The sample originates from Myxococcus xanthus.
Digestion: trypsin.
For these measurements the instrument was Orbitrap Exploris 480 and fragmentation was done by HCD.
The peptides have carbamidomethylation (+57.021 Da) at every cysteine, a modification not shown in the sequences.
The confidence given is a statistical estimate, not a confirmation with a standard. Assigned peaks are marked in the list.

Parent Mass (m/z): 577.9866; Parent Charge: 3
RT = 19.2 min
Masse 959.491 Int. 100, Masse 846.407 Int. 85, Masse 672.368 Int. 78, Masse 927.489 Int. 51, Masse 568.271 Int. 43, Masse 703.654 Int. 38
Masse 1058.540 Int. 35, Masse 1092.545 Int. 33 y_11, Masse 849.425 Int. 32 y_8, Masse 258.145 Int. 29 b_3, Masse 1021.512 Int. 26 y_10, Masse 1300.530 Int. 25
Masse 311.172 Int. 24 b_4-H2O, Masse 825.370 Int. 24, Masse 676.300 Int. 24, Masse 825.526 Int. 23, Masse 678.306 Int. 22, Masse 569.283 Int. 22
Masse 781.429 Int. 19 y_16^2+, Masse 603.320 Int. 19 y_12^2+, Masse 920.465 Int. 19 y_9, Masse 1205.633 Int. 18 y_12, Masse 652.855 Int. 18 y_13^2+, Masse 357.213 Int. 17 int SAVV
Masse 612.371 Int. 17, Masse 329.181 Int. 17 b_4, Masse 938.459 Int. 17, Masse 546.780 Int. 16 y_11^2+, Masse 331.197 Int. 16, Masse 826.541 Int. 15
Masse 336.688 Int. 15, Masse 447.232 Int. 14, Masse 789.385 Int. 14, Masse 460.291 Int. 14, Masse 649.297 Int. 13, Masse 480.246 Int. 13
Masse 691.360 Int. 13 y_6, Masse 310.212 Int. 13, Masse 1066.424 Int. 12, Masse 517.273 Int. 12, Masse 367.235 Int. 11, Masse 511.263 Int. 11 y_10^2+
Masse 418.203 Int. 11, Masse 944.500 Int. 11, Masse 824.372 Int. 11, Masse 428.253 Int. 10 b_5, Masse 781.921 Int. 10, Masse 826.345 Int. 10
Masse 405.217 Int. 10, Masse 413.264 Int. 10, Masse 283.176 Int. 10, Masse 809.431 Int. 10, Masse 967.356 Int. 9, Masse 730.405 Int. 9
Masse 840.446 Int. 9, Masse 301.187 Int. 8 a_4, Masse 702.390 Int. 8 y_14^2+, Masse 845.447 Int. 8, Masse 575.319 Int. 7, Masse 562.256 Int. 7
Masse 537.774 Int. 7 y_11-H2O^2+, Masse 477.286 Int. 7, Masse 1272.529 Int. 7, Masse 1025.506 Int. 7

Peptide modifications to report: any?
No, there is none to report.

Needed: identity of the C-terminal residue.
Residue: arginine (R).

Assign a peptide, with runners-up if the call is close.
VASAVVIATAGTGAEMKR 99%

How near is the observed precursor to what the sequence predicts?
The theoretical m/z is 577.9856, which gives an error of +1.8 ppm.

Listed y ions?
y6, y8, y9, y10, y11, y12, y13, y14 and y16.

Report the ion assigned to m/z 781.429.
m/z 781.429 is due to y_16^2+, that is, the last 16 residues (SAVVIATAGTGAEMKR), charge 2+.